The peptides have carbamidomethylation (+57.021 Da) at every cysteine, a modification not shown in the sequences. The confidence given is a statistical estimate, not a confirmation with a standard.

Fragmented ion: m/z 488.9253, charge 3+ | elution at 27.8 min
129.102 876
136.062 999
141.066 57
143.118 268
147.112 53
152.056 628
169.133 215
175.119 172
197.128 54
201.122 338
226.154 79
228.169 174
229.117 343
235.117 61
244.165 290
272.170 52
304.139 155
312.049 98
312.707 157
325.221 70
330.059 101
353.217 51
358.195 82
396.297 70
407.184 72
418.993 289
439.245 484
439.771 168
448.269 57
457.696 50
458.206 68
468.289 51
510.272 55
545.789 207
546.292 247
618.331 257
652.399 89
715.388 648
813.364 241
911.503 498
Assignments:
147.112	y1
244.165	y2
813.364	y7
407.184	y7++
229.117	b2
652.399	b6
129.102	y1-H2O
226.154	y2-H2O
618.331	y6-H3PO4
715.388	y7-H3PO4
358.195	y7-H3PO4++
911.503	y9-H3PO4
201.122	a2
325.221	internal VKP
Rank 1: VEVKPVPAS[+79.9663]PHPK, 99%
Modifications: phosphorylation on S9
Mass error: +0.2 ppm
Intensity explained: 44%
Neutral mass: 1463.754 Da
Order not fixed by the main ion series: V1-E2, V3-V6, P7-H11

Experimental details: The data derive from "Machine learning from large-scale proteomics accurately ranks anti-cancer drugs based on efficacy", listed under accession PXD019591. Sample organism: Homo sapiens. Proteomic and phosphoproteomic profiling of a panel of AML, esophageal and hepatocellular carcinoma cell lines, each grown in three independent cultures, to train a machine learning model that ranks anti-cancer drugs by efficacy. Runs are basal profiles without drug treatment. Recorded for this sample: material: cancer cell line. The protein sample was treated with trypsin for digestion. Measured on Q Exactive Plus.